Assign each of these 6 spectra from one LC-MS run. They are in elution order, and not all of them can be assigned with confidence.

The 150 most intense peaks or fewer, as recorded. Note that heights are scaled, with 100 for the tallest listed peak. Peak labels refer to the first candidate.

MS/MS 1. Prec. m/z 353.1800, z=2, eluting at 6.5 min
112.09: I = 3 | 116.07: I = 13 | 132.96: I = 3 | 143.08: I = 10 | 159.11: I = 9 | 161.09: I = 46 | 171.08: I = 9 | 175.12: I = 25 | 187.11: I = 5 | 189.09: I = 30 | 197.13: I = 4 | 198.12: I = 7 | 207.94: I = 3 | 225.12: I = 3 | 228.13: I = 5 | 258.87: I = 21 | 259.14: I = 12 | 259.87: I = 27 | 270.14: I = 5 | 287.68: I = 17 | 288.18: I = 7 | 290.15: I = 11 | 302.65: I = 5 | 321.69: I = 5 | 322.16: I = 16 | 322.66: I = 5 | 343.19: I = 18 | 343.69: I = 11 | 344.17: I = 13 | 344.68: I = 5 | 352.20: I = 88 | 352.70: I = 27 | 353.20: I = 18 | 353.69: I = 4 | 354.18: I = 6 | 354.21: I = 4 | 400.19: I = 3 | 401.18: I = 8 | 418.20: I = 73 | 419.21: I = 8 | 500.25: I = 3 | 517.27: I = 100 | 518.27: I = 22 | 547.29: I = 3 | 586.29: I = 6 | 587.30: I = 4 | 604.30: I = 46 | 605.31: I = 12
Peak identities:
ion	m/z
y1	175.12
y2	290.15
y4	418.20
y5	517.27
y5(2+)	259.14
y6	604.30
y6(2+)	302.65
b2	189.09
y4-H2O	400.19
y4-NH3	401.18
y5-NH3	500.25
y6-H2O	586.29
b2-H2O	171.08
b3-H2O	270.14
a2	161.09
parent-H2O(2+)	344.17
int. SV-CO	159.11
int. SV	187.11
int. VAG	228.13
imm. R-NH3	112.09
parent-H2O(2+) 13C	344.68
y4 13C	419.21
y5 13C	518.27
y6-H2O 13C	587.30
y6 13C	605.31
Likeliest peptide: TSVAGDR
ID confidence: likely

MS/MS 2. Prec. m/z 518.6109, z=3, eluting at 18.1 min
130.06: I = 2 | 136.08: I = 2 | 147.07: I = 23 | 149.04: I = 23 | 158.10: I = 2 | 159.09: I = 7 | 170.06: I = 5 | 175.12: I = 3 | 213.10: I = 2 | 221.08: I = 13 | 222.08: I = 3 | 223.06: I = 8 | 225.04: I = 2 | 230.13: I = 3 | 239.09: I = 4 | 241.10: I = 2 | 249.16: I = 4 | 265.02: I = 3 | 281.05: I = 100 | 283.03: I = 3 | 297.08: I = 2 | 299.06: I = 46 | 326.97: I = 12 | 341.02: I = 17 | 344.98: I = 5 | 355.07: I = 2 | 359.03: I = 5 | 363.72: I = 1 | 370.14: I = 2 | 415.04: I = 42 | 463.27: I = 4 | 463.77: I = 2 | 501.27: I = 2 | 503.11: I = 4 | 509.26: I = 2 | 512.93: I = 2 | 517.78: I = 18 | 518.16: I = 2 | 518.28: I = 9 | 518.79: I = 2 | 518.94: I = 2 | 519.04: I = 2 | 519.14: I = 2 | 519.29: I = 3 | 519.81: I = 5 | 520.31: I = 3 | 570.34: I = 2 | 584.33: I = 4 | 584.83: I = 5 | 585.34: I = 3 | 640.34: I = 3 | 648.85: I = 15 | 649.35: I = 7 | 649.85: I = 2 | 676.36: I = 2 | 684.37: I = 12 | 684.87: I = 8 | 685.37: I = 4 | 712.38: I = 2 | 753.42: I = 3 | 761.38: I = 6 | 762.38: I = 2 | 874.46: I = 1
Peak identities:
ion	m/z
y1	175.12
y5	570.34
y6(2+)	363.72
y8(2+)	463.27
y10(2+)	584.33
y11(2+)	648.85
y12(2+)	684.37
y11-NH3(2+)	640.34
a2	230.13
parent-NH3(3+)	512.93
imm. W	159.09
y8(2+) 13C	463.77
y11(2+) 13C	649.35
y11(2+) 13C2	649.85
y12(2+) 13C	684.87
y12(2+) 13C2	685.37
Likeliest peptide: WAEEIAQRPAVQR
ID confidence: probable
Mods: none
Elemental formula: C68H108N22O20
Calculated mass: 1552.8110 Da
Error: -0.1 ppm
Residues the ladder does not order: E4-I5, A6-Q7, P9-Q12

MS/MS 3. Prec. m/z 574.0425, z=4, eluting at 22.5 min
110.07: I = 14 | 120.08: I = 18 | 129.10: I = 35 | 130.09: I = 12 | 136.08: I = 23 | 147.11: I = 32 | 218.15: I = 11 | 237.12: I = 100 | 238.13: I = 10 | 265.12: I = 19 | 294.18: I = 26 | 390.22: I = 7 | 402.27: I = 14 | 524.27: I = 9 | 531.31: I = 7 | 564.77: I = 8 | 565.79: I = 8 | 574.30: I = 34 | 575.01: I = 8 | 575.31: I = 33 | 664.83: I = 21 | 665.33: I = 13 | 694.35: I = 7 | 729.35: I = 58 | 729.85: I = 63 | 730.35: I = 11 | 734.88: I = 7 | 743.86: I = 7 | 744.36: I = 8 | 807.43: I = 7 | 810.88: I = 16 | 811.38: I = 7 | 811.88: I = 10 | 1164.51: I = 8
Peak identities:
ion	m/z
y1	147.11
y2	218.15
y4	402.27
y5	531.31
y14(2+)	743.86
b7	694.35
b8	807.43
y1-H2O	129.10
y1-NH3	130.09
b15-H2O(2+)	734.88
imm. H	110.07
y14(2+) 13C	744.36
Likeliest peptide: GGLLHTDLPTVHSASM[Oxidation]EEAIAK
ID confidence: probable
Mods: oxidation on M16
Elemental formula: C98H161N27O34S
Calculated mass: 2292.1420 Da
Error: -0.5 ppm
Residues the ladder does not order: G1-D7, P9-E17, A19-I20

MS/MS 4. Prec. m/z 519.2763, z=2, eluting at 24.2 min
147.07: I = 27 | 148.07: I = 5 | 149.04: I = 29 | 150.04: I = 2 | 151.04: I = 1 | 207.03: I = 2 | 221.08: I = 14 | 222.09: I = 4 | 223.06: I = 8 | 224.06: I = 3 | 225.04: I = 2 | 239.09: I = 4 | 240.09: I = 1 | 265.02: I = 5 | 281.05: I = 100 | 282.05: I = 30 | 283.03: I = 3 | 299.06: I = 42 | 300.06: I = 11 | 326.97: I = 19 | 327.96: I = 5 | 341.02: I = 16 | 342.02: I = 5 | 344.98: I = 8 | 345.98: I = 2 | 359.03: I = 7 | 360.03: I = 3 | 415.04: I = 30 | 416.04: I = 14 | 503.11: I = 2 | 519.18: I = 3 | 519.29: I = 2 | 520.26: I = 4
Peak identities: no assignments
Likeliest peptide: unknown

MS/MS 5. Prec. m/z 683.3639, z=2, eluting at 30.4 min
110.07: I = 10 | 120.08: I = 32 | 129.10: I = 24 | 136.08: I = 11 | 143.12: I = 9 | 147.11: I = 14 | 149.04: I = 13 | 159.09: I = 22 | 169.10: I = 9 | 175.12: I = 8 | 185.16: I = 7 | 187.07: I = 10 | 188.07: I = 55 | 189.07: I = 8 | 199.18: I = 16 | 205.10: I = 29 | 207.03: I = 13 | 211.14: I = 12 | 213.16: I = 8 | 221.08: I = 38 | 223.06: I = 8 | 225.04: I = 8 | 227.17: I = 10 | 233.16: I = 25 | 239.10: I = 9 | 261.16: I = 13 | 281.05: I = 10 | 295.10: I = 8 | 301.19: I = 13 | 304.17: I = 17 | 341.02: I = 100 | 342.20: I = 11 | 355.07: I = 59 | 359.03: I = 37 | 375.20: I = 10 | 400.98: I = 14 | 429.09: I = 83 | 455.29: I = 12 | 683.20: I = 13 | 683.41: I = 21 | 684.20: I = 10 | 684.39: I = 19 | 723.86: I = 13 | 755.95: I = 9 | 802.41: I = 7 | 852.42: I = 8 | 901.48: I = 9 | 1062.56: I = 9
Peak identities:
ion	m/z
y1	205.10
y2	304.17
b2	261.16
b3	375.20
b7	852.42
b9	1062.56
a2	233.16
imm. F	120.08
imm. Y	136.08
imm. W	159.09
Likeliest peptide: FINYKGEPLVW
ID confidence: probable
Mods: none
Elemental formula: C68H96N14O16
Calculated mass: 1364.7129 Da
Error: +0.3 ppm
Residues the ladder does not order: F1-I2, Y4-E7, P8-L9

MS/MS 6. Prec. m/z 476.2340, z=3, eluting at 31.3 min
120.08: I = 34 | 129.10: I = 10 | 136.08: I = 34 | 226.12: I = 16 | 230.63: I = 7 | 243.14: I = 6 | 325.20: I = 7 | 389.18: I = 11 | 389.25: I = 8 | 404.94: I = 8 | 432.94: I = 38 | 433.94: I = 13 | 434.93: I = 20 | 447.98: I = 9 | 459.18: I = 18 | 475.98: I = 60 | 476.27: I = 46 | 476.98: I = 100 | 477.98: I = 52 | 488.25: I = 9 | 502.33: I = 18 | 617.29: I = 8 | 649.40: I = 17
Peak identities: no assignments
Likeliest peptide: no confident match

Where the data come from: Proteins were cut into peptides with trypsin. Data were collected on Orbitrap Astral.